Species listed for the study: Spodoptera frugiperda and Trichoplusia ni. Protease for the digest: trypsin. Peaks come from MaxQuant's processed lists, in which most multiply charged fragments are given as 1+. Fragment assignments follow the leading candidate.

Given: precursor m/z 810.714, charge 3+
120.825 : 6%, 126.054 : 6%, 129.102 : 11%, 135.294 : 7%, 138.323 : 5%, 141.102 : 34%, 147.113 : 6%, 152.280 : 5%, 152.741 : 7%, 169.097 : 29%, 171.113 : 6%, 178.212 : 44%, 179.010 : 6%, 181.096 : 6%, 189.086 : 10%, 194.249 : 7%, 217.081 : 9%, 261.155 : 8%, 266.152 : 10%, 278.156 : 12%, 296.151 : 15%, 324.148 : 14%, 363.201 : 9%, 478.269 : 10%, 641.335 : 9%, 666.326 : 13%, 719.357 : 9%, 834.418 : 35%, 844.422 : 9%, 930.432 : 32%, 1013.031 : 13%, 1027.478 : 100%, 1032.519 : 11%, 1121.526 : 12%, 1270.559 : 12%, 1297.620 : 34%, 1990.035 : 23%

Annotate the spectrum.
147.113 (y1) | 278.156 (y2) | 478.269 (y4) | 641.335 (y5) | 930.432 (y8) | 1027.478 (y9) | 1270.559 (y11) | 169.097 (b2) | 266.152 (b3) | 363.201 (b4) | 834.418 (b8) | 1032.519 (b10) | 129.102 (y1-H2O) | 141.102 (a2) | 666.326 (int PPPPYN)

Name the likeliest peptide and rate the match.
{"APPPPPYNPTQENPSSDYTVMK": "99%"}

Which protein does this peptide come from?
LIM domain-containing protein jub (LOC113493261, A0A7E5VF89, Trichoplusia ni), residues 261 to 282.

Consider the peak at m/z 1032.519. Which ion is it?
The peak at m/z 1032.519 is assigned to b10, which represents the first 10 residues (APPPPPYNPT), charge 1+.

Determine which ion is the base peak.
The identity of the m/z 1027.478 peak is y9: the last 9 residues (PSSDYTVMK), charge 1+.